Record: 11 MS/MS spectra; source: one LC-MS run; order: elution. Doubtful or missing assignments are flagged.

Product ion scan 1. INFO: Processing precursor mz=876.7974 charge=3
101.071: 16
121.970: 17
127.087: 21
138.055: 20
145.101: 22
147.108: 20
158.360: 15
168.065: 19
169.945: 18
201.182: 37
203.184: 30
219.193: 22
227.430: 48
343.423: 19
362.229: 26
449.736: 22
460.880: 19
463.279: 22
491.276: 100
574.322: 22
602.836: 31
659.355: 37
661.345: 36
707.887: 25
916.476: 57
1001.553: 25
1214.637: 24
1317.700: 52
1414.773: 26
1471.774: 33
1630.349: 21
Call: [+304.2054]-GEP[+15.9949]GPTGIQGPP[+15.9949]GPAGEEGK[+304.2054]R (0.40)
Observed mass: 2627.370 Da
Identified fragments: immonium Q = 101.071 | b1 = 362.229 | a2 = 463.279 | b2 = 491.276 | y8^2 = 574.322 | y9^2 = 602.836 | y10^2 = 659.355 | b4 = 661.345 | y11^2 = 707.887 | b7 = 916.476 | b10 = 1214.637 | y10 = 1317.700 | y11 = 1414.773 | y12 = 1471.774

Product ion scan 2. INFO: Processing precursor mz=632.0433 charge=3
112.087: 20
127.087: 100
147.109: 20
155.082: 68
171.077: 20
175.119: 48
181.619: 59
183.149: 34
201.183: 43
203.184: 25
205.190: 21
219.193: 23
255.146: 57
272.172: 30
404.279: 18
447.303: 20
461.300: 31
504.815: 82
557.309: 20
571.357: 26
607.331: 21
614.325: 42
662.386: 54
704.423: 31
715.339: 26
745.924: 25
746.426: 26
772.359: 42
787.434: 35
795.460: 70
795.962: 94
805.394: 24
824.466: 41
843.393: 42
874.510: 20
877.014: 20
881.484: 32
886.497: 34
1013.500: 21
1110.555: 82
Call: [+304.2054]-VK[+304.2054]D[+57.0215]VSEVVTPR (0.70)
Observed mass: 1893.108 Da
Identified fragments: immonium R-17 = 112.087 | y1 = 175.119 | y2-17 = 255.146 | y2 = 272.172 | b1 = 404.279 | b3^2 = 504.815 | y5 = 571.357 | b6^2 = 662.386 | internal K[+304.2054]D[+57.0215]V = 704.423 | y10^2 = 745.924 | y10^2 M+1 = 746.426 | y7 = 787.434 | y8 = 886.497

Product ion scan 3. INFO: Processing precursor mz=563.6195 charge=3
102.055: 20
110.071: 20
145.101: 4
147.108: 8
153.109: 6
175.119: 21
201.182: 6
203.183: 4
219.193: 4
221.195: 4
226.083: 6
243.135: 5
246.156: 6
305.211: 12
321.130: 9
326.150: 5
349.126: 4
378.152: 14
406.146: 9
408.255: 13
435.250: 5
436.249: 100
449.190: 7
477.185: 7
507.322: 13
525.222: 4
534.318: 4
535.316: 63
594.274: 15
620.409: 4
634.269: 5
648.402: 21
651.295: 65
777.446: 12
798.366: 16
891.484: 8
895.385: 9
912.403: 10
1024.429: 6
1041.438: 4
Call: [+304.2054]-MVLENFGGD[-18.0106]GHAR (0.85)
Modified residues: an iTRAQ 8-plex tag on the N-terminus and dehydration on D9; Calculated monoisotopic mass: 1687.8407 Da; Precursor mass error: -2.4 ppm; Bonds covered: 9 of 12; Observed mass: 1687.837 Da
Identified fragments: immonium E = 102.055 | immonium H = 110.071 | y1 = 175.119 | internal LE = 243.135 | y2 = 246.156 | intact tag = 305.211 | y7^2 = 326.150 | internal GD[-18.0106]GH = 349.126 | a1 = 408.255 | b1 = 436.249 | a2 = 507.322 | b2 = 535.316 | y6 = 594.274 | a3 = 620.409 | y7-17 = 634.269 | b3 = 648.402 | y7 = 651.295 | b4 = 777.446 | y8 = 798.366 | b5 = 891.484 | y9-17 = 895.385 | y9 = 912.403 | y10-17 = 1024.429 | y10 = 1041.438

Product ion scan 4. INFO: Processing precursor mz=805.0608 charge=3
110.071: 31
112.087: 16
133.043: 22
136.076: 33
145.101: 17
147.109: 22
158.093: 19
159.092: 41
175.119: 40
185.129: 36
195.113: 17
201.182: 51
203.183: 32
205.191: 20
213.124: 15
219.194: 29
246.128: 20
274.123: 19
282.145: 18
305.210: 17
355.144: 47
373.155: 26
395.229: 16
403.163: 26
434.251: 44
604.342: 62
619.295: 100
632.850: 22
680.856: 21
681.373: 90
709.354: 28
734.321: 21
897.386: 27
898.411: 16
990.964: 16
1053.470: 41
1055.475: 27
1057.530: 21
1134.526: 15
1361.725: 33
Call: [+304.2054]-ELGLREENDGVYN[+0.9840]GSWGGR (0.90)
Modified residues: an iTRAQ 8-plex tag on the N-terminus and deamidation on N13; Calculated monoisotopic mass: 2412.1613 Da; Precursor mass error: -0.3 ppm; Bonds covered: 7 of 18; Observed mass: 2412.161 Da
Identified fragments: immonium R-17 = 112.087 | immonium Y = 136.076 | y1-17 = 158.093 | immonium W = 159.092 | y1 = 175.119 | intact tag = 305.210 | b1 = 434.251 | y6 = 619.295 | b9^2 = 680.856 | b10^2 = 709.354 | y7 = 734.321 | y8 = 897.386 | y10 = 1053.470

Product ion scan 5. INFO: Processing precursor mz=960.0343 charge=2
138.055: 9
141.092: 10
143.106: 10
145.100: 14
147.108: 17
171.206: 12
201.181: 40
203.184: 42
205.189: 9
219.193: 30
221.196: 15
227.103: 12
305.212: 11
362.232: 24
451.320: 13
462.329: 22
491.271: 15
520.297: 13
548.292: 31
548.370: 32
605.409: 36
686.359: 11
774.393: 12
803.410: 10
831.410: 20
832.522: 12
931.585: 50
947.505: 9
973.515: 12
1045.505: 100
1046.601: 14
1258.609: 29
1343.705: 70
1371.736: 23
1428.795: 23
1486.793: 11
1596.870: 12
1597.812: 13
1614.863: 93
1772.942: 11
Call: [+304.2054]-GEGPEVD[+57.0215]VNLPK[+304.2054] (0.65); [+304.2054]-GEGPE[+57.0215]VDVNLPK[+304.2054] (0.05)
Observed mass: 1918.054 Da
Identified fragments for the leading candidate: intact tag = 305.212 | b1 = 362.232 | y1 = 451.320 | b2 = 491.271 | a3 = 520.297 | b3 = 548.292 | y2 = 548.370 | b5 = 774.393 | b7 = 1045.505 | y6 = 1046.601 | b9 = 1258.609 | y10 = 1428.795

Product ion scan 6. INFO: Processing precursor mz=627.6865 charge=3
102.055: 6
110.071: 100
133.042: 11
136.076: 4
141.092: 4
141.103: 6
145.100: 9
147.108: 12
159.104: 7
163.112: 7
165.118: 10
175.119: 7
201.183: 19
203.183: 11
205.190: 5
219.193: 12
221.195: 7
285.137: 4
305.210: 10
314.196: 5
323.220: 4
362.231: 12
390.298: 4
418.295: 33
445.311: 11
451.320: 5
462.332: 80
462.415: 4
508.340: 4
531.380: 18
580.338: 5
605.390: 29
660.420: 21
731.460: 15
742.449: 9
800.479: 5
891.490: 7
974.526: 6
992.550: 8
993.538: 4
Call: [+304.2054]-LLEAC[+57.0215]TFH[+57.0215]K[+304.2054]P (0.55)
Observed mass: 1880.038 Da
Identified fragments: immonium E = 102.055 | immonium H = 110.071 | immonium C(cam) = 133.042 | intact tag = 305.210 | a1 = 390.298 | b1 = 418.295 | b2 = 531.380 | b3 = 660.420 | b4 = 731.460 | y3 = 742.449 | b5 = 891.490 | b6-18 = 974.526

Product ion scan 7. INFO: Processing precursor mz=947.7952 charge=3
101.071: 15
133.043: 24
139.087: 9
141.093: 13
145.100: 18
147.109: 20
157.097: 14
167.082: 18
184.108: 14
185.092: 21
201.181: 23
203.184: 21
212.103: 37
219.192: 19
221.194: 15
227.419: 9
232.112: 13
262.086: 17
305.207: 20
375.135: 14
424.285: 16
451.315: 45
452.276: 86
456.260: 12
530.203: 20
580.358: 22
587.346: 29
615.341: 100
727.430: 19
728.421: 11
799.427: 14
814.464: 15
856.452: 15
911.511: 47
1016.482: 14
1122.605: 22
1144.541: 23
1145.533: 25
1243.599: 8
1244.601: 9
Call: [+304.2054]-FYPSGC[+57.0215]QVTC[+57.0215]VDPNPSFEK[+304.2054] picked at isotope +1 (0.95)
Modified residues: an iTRAQ 8-plex tag on the N-terminus, carbamidomethylation on C6, carbamidomethylation on C10 and an iTRAQ 8-plex tag on K19; Calculated monoisotopic mass: 2839.3771 Da; Bonds covered: 13 of 18; Observed mass: 2840.364 Da (M+1 peak)
Identified fragments: immonium Q = 101.071 | immonium C(cam) = 133.043 | internal PS-28 = 157.097 | internal PS-18 = 167.082 | internal PN-28 = 184.108 | internal PS = 185.092 | internal PN = 212.103 | internal TC[+57.0215] = 262.086 | internal C[+57.0215]VD = 375.135 | a1 = 424.285 | y1 = 451.315 | b1 = 452.276 | y5^2 = 456.260 | internal PSGC[+57.0215]Q = 530.203 | y2 = 580.358 | a2 = 587.346 | b2 = 615.341 | y3 = 727.430 | b4 = 799.427 | y4 = 814.464 | b5 = 856.452 | y5 = 911.511 | b6 = 1016.482 | y7 = 1122.605 | b7 = 1144.541 | b8 = 1243.599 | b8 M+1 = 1244.601

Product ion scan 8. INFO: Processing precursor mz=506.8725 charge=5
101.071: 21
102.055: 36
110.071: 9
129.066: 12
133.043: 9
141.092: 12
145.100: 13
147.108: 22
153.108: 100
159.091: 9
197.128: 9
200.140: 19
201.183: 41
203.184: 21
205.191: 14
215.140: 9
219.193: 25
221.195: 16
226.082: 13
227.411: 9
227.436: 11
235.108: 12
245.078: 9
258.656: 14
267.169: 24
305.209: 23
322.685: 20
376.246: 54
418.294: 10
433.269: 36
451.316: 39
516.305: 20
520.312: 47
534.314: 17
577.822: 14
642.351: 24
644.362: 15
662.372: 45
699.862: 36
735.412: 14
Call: [+304.2054]-AGTQIENIDEDFRDGLK[+304.2054] picked at isotope +1 (0.95)
Modified residues: an iTRAQ 8-plex tag on the N-terminus and an iTRAQ 8-plex tag on K17; Calculated monoisotopic mass: 2528.3332 Da; Bonds covered: 9 of 16; Observed mass: 2529.326 Da (M+1 peak)
Identified fragments: immonium Q = 101.071 | immonium E = 102.055 | intact tag = 305.209 | b1 = 376.246 | b2 = 433.269 | y1 = 451.316 | b3-18 = 516.305 | y6^2 = 520.312 | b3 = 534.314 | y7^2 = 577.822 | y8^2 = 642.351 | b4-18 = 644.362 | b4 = 662.372 | y9^2 = 699.862

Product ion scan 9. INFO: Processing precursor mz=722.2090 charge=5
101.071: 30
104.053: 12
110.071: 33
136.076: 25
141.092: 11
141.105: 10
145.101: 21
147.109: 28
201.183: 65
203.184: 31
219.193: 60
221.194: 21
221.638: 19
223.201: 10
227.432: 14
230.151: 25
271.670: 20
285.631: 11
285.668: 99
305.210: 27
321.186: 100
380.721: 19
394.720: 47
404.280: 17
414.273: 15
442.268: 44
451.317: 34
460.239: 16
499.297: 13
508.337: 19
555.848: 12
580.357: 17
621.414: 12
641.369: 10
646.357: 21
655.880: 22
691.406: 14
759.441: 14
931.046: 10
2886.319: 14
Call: [+304.2054]-HQAFMAELASNK[+304.2054]EWLDK[+304.2054]IEK[+304.2054] picked at isotope +2 (0.80); [+304.2054]-HQAFMAELASN[+0.9840]K[+304.2054]EWLDK[+304.2054]IEK[+304.2054] picked at isotope +1 (0.05)
Source protein: Spectrin beta chain (SPTBN1, A0A8C2XT25); Observed mass: 3606.009 Da (M+2 peak)
Identified fragments for the leading candidate: immonium Q = 101.071 | immonium M = 104.053 | immonium H = 110.071 | b1^2 = 221.638 | b2^2 = 285.668 | intact tag = 305.210 | b3^2 = 321.186 | b4^2 = 394.720 | a1 = 414.273 | b1 = 442.268 | y1 = 451.317 | b5^2 = 460.239 | y2 = 580.357 | b3 = 641.369 | b12^3 = 646.357

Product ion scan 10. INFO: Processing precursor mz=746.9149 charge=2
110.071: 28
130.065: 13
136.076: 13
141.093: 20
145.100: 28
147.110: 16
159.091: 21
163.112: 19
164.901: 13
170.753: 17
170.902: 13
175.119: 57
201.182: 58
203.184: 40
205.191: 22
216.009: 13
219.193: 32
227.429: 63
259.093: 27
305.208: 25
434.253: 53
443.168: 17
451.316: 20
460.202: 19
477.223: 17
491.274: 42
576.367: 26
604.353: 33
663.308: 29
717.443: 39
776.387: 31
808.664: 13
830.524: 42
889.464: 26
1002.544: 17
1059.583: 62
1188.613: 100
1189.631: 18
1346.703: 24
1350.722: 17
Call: [+304.2054]-EGLLLWC[+71.0371]QR (0.75)
Observed mass: 1491.815 Da
Identified fragments: immonium W = 159.091 | y1 = 175.119 | b1 = 434.253 | y3-17 = 460.202 | y3 = 477.223 | b2 = 491.274 | a3 = 576.367 | b3 = 604.353 | y4 = 663.308 | b4 = 717.443 | y5 = 776.387 | b5 = 830.524 | y6 = 889.464 | y7 = 1002.544 | y8 = 1059.583

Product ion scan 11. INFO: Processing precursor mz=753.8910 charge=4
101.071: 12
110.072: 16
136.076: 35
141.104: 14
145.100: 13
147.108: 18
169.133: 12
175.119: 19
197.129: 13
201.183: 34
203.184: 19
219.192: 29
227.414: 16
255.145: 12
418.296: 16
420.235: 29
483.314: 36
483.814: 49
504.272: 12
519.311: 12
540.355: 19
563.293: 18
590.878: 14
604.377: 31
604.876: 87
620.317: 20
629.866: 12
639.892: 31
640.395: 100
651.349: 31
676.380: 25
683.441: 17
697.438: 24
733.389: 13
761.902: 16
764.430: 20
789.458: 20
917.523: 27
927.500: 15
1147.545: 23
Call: [+304.2054]-DVC[+57.0215]DEGNTK[+304.2054]VLDQYIFELSR picked at isotope +3 (0.80); [+304.2054]-DVC[+57.0215]DEGN[+0.9840]TK[+304.2054]VLDQYIFELSR picked at isotope +2 (0.05)
Source protein: Vitamin D-binding protein (GC, Q3MHN5); Observed mass: 3011.535 Da (M+3 peak)
Identified fragments for the leading candidate: immonium Q = 101.071 | immonium Y = 136.076 | y1 = 175.119 | b1 = 420.235 | y4 = 504.272 | b2 = 519.311 | y5 = 651.349 | y6 = 764.430 | y7 = 927.500

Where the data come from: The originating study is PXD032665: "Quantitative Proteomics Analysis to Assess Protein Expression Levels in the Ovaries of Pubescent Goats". The specimen is from Capra hircus. Conditions of this sample: strain: Anhui white goat; material: ovary; itraq mix: prepubertal and pubertal ovaries. The protease used was trypsin. Note that the instrument was Q Exactive HF.